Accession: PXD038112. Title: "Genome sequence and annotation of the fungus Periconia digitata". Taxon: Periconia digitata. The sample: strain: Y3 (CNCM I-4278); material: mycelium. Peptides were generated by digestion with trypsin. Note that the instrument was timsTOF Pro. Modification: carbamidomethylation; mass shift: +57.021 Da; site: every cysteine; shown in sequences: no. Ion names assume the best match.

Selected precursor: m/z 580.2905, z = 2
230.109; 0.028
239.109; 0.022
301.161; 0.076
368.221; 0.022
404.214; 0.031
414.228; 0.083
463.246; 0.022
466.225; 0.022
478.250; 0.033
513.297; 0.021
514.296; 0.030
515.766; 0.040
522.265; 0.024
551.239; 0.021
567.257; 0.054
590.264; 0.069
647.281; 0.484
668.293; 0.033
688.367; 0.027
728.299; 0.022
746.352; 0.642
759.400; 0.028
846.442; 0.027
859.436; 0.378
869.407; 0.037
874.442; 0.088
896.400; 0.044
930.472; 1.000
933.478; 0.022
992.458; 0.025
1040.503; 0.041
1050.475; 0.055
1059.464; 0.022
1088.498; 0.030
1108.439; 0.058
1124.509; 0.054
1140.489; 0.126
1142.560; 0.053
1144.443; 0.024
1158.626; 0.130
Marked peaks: 230.109 b2; 414.228 b4; 513.297 b5; 590.264 y4; 647.281 y5; 746.352 y6; 859.436 y7; 930.472 y8; 1040.503 y9-18
Interpretation: TQAIVGNWDR (very high)
PTMs: none
Monoisotopic mass: 1158.5782 Da
Share of listed intensity explained: 68%
Bonds covered: 5 of 9
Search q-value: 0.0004
Protein: mitochondrial processing peptidase (PDIGIT_LOCUS12868, A0A9W4UPE9)
Observed mass: 1158.566 Da
Order not fixed by the main ion series: T1-Q2, N7-R10